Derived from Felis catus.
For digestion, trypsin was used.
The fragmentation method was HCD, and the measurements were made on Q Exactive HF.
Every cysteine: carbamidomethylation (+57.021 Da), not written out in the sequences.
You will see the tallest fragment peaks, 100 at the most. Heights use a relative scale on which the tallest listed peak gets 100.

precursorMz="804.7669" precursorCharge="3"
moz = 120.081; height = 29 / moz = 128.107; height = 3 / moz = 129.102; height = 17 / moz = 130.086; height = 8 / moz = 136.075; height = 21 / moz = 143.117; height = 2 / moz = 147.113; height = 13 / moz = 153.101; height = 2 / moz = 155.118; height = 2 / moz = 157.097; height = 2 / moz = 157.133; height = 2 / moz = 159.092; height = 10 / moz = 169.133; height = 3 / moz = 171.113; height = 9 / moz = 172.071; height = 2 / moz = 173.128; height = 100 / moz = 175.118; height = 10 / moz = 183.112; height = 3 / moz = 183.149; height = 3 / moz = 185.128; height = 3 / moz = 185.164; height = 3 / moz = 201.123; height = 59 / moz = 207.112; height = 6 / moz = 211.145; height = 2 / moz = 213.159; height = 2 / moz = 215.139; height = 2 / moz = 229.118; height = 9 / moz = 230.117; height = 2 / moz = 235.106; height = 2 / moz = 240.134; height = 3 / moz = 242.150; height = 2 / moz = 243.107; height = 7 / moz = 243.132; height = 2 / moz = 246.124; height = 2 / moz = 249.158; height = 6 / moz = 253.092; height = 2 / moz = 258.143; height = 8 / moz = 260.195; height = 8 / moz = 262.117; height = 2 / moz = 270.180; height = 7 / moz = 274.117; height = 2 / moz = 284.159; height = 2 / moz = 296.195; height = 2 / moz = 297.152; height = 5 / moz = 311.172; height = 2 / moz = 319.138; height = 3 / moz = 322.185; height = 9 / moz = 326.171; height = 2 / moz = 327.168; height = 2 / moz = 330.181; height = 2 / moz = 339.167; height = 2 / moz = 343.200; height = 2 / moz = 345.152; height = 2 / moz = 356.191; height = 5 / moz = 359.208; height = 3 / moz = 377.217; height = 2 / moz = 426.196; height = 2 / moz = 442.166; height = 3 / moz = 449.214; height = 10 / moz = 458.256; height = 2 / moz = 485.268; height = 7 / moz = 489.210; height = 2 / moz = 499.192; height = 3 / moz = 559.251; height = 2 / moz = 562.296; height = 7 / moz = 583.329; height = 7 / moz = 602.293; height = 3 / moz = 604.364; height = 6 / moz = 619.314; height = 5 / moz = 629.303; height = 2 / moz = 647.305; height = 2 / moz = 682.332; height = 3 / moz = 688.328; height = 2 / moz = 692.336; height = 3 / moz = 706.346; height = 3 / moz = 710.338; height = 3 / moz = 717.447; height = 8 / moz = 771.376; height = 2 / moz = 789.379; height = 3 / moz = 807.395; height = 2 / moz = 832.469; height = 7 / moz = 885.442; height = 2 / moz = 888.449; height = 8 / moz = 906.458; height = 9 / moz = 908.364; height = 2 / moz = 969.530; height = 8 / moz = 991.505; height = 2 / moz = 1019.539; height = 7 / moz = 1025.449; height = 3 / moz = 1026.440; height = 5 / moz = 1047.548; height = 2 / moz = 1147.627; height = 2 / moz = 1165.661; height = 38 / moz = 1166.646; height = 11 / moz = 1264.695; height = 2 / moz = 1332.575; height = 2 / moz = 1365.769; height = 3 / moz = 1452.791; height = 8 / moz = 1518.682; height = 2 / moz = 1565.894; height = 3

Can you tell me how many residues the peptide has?
24 residues in total.

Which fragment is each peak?
147.113 is y1, 260.195 is y2, 604.364 is y6, 717.447 is y7, 832.469 is y8, 969.530 is y9, 485.268 is y9²⁺, 1165.661 is y11, 583.329 is y11²⁺, 1365.769 is y13, 1452.791 is y14, 1565.894 is y15, 201.123 is b2, 458.256 is b5, 1047.548 is b11, 129.102 is y1-H2O, 130.086 is y1-NH3, 1147.627 is y11-H2O, 183.112 is b2-H2O, 296.195 is b3-H2O, 173.128 is a2, 143.117 is int. IG-CO, 157.133 is int. AL-CO, 171.113 is int. IG, 172.071 is int. NG, 185.128 is int. AL, 185.164 is int. VI-CO, 207.112 is int. SF-CO, 213.159 is int. VI, 229.118 is int. DL, 235.106 is int. SF, 240.134 is int. IGS-H2O, 242.150 is int. GAL, 243.107 is int. NGA, 253.092 is int. HD, 258.143 is int. IGS, 262.117 is int. FN, 270.180 is int. VIG, 319.138 is int. FNG, 356.191 is int. NGAL, 449.214 is int. PVHD, 562.296 is int. PVHDL, 619.314 is int. PVHDLG, 120.081 is immonium F

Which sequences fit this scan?
TVIGSFNGALSTVPVHDLGSTVIK (near certain)

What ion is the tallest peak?
The peak at m/z 173.128 is assigned to a2, which represents the first 2 residues (TV), charge 1+, minus CO.

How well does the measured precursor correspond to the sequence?
That is an error of -11.2 ppm, since the calculated m/z is 804.7760.